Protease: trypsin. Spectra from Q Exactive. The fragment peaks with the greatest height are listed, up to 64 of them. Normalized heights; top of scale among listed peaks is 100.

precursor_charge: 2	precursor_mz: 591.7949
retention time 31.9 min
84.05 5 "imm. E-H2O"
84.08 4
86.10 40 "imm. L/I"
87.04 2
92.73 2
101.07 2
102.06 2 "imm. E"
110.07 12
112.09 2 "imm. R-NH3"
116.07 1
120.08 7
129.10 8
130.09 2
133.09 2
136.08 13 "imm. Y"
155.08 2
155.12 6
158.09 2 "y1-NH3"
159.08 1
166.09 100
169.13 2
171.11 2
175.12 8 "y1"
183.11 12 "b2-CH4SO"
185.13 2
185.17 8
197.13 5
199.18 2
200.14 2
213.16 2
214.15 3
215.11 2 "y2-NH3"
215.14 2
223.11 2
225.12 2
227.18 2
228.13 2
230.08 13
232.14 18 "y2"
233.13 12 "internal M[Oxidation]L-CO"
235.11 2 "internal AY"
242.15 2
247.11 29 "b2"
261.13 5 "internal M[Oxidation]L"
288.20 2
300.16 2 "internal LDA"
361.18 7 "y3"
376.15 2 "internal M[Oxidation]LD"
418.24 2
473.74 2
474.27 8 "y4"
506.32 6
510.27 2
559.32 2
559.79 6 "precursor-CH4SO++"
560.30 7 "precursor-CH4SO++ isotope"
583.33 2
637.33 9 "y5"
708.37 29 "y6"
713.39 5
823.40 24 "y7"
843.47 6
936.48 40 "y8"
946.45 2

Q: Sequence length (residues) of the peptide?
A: The peptide is 10 residues long.

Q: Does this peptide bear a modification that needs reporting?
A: Yes, record oxidation on M2.

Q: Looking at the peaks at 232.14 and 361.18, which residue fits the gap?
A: The residue matching the gap of 129.04 is glutamate (E), residue mass 129.04.

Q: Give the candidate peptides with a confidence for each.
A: VM[Oxidation]LDAYLEGR
Match confidence: very strong, 99%